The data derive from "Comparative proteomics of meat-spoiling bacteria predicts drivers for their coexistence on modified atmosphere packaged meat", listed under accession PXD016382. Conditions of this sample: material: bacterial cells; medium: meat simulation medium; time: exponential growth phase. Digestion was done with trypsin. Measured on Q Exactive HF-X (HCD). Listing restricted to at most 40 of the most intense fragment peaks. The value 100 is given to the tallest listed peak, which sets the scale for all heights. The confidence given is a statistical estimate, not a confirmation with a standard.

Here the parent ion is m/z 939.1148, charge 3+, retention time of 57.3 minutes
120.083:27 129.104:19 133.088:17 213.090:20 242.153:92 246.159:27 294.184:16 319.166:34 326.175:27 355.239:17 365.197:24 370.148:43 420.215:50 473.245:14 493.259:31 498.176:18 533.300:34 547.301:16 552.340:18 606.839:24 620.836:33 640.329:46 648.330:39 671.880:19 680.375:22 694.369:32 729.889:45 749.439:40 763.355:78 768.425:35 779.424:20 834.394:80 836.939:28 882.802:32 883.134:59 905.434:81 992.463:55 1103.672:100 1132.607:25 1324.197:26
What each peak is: 120.083 -> imm(F); 129.104 -> y1-H2O; 213.090 -> int. PD; 319.166 -> y3; 326.175 -> int. PDL; 365.197 -> b4; 420.215 -> y4; 473.245 -> int. PDLF; 493.259 -> b5; 533.300 -> y5; 547.301 -> b10++; 620.836 -> b11++; 640.329 -> b6; 648.330 -> y6; 694.369 -> b12++; 729.889 -> b13++; 763.355 -> y7; 768.425 -> b7; 779.424 -> b14++; 834.394 -> y8; 836.939 -> b15++; 905.434 -> y9; 992.463 -> y10
Candidate peptides:
1. GAVHQFKPDLFFAVDC[Trioxidation]SAADDLTGDK (0.90)
Modifications: trioxidation on C16 | Theoretical neutral mass: 2814.2807 Da | Precursor error: +14.9 ppm | Backbone bonds with an ion: 18 of 25 | Measured neutral mass: 2814.323 Da